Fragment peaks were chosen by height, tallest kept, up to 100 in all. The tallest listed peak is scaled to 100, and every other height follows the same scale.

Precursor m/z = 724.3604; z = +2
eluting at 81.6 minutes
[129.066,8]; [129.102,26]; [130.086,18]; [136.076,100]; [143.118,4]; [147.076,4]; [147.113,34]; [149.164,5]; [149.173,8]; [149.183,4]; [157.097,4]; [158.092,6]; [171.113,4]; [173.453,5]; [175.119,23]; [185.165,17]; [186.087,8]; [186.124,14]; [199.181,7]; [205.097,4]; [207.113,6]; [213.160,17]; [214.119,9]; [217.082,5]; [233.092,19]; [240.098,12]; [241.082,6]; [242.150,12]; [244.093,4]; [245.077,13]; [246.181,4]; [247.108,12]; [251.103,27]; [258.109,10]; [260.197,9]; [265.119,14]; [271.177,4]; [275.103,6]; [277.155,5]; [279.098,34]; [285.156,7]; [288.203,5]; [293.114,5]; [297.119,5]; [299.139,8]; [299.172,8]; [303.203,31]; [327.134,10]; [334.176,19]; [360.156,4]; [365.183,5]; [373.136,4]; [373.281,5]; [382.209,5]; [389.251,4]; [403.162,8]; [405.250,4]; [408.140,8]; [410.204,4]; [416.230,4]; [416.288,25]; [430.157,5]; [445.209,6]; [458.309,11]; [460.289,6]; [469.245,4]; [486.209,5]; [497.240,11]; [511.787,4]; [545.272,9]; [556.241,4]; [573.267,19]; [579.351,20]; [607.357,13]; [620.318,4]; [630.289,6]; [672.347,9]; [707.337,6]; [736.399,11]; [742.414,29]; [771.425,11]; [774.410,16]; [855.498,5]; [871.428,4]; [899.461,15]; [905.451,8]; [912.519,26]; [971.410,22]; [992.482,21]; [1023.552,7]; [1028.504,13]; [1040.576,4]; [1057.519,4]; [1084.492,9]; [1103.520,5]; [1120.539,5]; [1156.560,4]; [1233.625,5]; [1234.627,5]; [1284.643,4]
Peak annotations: 147.113 [y1 +K], 246.181 [y2 +V], 303.203 [y3 +G], 416.288 [y4 +I], 579.351 [y5 +Y], 742.414 [y6 +Y], 855.498 [y7 +I], 912.519 [y8 +G], 1040.576 [y9 +Q], 1284.643 [y11 +DE], 279.098 [b2 +YD], 408.140 [b3 +E], 129.102 [y1-18], 130.086 [y1-17], 1023.552 [y9-17], 251.103 [a2], 299.172 [int(QGI)], 334.176 [int(GIY)], 373.136 [int(DEQ)], 430.157 [int(DEQG)], 497.240 [int(GIYY)], 136.076 [immonium Y]
Leading candidate: YDEQGIYYIGVK (99%)
Mods: none
Calculated monoisotopic mass: 1446.7031 Da
Matched intensity: 42%
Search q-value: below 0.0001
From protein: ATPase (HMPREF0397_1994, D5RFK9)
Measured neutral mass: 1446.706 Da

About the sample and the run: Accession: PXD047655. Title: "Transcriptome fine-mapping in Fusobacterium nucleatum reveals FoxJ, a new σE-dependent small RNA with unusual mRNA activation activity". Species: Fusobacterium nucleatum subsp. nucleatum ATCC 23726. Recorded for this sample: strain: ATCC 23726; material: cells; genome: NZ_CP028109.1. Proteolysis was carried out with trypsin. Acquisition details: instrument Orbitrap Fusion, fragmentation HCD.